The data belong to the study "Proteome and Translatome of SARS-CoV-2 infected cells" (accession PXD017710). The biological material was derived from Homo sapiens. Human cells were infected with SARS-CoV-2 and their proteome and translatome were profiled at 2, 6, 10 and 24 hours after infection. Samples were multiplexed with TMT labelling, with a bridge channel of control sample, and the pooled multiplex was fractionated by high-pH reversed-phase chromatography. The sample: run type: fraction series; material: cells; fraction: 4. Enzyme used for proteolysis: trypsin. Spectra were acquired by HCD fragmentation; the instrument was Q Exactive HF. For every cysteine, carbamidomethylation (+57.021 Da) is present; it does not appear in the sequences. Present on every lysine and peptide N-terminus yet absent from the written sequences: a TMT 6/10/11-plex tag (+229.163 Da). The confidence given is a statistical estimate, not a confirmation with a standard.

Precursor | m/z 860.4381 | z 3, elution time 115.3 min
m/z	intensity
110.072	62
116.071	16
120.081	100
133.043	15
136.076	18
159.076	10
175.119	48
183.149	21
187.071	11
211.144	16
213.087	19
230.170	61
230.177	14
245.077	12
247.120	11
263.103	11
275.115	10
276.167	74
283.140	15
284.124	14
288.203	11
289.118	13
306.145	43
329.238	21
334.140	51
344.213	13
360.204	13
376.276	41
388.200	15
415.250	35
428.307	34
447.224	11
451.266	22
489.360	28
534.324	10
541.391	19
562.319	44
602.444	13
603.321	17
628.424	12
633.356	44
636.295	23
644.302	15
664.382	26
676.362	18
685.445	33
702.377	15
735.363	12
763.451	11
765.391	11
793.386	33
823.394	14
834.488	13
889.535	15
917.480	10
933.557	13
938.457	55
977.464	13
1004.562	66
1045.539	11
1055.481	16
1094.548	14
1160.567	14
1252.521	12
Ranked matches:
1. VVISGFGDPLICDNQVSTGDTR (99%)
Precursor mass error: +1.0 ppm | Intensity explained: 36% | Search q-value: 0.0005 | Protein: Agrin (AGRN, O00468) | Organism: Homo sapiens | Precursor neutral mass: 2578.292 Da | Order taken from the database: F6-G7, P9-I11, C12-D13, N14-Q15, S17-D20
Interpreted peaks: 120.08 is immonium F | 133.04 is immonium C(cam) | 175.12 is y1 | 230.17 is tag ion | 276.17 is y2 | 329.24 is b1 | 428.31 is b2 | 541.39 is b3 | 628.42 is b4 | 636.30 is y6 | 685.45 is b5 | 735.36 is y7 | 889.54 is b7 | 977.46 is y9 | 1004.56 is b8 | 1252.52 is y11